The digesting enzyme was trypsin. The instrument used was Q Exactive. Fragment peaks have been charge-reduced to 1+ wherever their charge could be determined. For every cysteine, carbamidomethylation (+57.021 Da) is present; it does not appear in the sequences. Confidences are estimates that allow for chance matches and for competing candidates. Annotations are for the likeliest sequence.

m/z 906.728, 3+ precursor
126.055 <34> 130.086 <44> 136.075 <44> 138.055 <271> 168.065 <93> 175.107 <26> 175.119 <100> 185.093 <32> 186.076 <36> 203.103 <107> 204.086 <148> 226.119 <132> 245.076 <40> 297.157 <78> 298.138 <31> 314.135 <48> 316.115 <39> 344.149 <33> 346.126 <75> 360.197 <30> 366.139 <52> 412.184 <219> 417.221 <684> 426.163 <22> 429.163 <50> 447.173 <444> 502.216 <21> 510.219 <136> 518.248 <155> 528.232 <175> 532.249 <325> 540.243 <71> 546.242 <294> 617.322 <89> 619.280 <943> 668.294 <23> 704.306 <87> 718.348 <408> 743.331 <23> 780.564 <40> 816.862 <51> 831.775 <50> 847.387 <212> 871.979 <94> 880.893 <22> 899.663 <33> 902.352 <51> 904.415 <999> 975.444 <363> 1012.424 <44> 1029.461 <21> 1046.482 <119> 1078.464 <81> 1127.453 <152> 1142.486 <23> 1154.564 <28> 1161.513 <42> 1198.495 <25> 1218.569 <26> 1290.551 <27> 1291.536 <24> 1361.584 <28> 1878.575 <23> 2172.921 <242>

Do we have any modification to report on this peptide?
The answer is yes: deamidation on N25.

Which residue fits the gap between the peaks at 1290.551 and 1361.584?
Observed difference: 71.033. Matching residue: alanine (A). Residue mass: 71.037.

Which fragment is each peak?
mz,ion
175.119,y1+
360.197,y3+
417.221,y4+
532.249,y5+
619.280,y6+
718.348,y7+
847.387,y8+
904.415,y9+
975.444,y10+
1046.482,y11+
1161.513,y12+
1290.551,y13+
1361.584,y14+
2172.921,y24+
203.103,b2+
447.173,b4+
546.242,b5+
1142.486,b12+
1029.461,y11-NH3+
1078.464,y24-NH3++
185.093,b2-H2O+
314.135,b3-H2O+
429.163,b4-H2O+
528.232,b5-H2O+
175.107,a2+
518.248,a5+
226.119,internal-PQ
245.076,internal-ED
297.157,internal-PQA
316.115,internal-AED
346.126,internal-TED
412.184,internal-PQAD
540.243,internal-PQADGA

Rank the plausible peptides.
TTEDVPQADGAGAGSAEDAAGEVSN[Deamidated]GANR - 99%

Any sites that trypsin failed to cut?
There are none.

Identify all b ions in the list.
b2, b4, b5 and b12.

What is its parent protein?
RNA-binding protein, putative (30M24.225, Q586R7), residues 75 to 103.

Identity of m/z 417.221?
Ion y4+ is the peak at m/z 417.221: the last 4 residues (GANR), charge 1+.